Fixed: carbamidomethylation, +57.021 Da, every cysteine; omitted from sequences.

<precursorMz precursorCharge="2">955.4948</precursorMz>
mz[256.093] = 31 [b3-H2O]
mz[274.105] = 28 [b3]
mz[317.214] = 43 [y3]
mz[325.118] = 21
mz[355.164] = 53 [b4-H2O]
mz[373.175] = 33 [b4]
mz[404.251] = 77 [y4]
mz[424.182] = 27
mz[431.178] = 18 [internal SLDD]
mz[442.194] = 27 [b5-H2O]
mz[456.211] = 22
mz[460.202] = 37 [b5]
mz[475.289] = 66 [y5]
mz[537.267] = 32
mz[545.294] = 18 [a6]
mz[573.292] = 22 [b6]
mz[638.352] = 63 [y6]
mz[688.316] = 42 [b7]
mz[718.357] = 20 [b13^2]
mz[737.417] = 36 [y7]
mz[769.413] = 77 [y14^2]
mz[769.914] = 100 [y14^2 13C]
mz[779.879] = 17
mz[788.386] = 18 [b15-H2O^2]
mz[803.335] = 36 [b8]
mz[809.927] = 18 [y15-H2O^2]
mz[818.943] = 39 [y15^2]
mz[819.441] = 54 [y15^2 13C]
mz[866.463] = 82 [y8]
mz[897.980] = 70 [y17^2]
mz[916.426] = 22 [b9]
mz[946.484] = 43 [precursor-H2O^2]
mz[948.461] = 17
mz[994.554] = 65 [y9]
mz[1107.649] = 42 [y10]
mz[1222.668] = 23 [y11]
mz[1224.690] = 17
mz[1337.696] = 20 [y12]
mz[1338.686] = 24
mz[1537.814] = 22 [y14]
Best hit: DGTVSLDDLKEVYASLGK [confident, 99%]
PTMs: none | Molecular formula: C83H136N20O31 | Monoisotopic mass: 1908.9680 Da | Order taken from the database: G2-T3, L16-K18

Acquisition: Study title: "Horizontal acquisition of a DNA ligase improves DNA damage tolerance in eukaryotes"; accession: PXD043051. The sample comes from Adineta vaga. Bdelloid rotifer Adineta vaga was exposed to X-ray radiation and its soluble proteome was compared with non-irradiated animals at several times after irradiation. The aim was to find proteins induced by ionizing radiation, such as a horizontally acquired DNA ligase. Digestion of the proteins employed trypsin. Measured on timsTOF Pro.